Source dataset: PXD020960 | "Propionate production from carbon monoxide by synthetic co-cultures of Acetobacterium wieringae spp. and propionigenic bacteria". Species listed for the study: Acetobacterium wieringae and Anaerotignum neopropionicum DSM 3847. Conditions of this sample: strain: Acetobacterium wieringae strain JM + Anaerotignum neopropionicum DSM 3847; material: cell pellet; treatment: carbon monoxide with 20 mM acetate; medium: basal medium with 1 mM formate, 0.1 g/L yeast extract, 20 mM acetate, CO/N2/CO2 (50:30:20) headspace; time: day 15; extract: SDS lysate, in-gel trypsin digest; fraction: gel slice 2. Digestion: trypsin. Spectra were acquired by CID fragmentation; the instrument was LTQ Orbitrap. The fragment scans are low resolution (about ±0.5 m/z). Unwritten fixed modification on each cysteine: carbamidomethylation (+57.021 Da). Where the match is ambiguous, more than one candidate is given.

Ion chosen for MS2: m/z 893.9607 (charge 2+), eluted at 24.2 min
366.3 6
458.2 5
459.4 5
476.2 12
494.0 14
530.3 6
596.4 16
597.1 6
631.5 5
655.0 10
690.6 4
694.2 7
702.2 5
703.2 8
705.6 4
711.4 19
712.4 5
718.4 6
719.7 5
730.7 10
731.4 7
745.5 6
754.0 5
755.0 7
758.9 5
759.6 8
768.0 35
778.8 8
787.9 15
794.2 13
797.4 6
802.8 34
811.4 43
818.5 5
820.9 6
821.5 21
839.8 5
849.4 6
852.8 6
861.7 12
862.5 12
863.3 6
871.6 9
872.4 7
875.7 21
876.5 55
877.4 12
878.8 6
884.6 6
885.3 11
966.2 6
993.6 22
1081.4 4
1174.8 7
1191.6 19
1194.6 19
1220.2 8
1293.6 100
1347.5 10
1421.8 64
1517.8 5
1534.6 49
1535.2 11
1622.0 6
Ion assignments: 366.3 -> y3, 476.2 -> y4-H2O, 494.0 -> y4, 596.4 -> b5, 711.4 -> b13++, 731.4 -> y13++, 768.0 -> b14++, 787.9 -> y14++, 794.2 -> y7, 811.4 -> b15++, 821.5 -> b7, 861.7 -> b8-NH3, 885.3 -> precursor-H2O++, 993.6 -> b9, 1191.6 -> y11, 1194.6 -> b11, 1293.6 -> b12, 1347.5 -> y12, 1421.8 -> b13, 1517.8 -> b14-NH3, 1534.6 -> b14, 1622.0 -> b15
Proposed sequence: LVLNRPQGDSNVQLSM(ox) - 0.99
PTMs: oxidation on M16 | Monoisotopic mass: 1785.9043 Da | Error: +1.4 ppm | Matched intensity: 58% | Bond coverage: 11 of 15 | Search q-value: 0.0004 | Specificity: one end was not made by the enzyme